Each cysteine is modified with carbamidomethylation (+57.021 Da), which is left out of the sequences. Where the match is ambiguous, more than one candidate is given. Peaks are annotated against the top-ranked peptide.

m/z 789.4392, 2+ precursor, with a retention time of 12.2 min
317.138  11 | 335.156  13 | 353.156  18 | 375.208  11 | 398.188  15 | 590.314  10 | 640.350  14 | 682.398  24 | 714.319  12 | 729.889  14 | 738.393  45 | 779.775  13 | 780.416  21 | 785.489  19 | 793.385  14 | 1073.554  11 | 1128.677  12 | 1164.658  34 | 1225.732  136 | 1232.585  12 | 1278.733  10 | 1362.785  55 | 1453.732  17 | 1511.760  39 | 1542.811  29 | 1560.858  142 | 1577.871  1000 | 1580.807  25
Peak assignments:
ion	m/z
y7	785.489
y10	1128.677
y11	1225.732
y12	1362.785
b3	353.156
b7	793.385
b10-NH3	1073.554
precursor	1577.871
Rank 1: NTHPSQKPLSITVR (85%)
Elemental formula: C68H116N22O21
Theoretical neutral mass: 1576.8685 Da
Mass error: -3.0 ppm
Backbone bonds with an ion: 4 of 13
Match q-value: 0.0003
Species: Homo sapiens
Specificity: one end was not made by the enzyme
Order not fixed by the main ion series: N1-T2, S5-K7, P8-R14

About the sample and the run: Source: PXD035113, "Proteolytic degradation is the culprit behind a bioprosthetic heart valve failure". The sample material stems from Homo sapiens. The protease used was trypsin. Source instrument: maXis.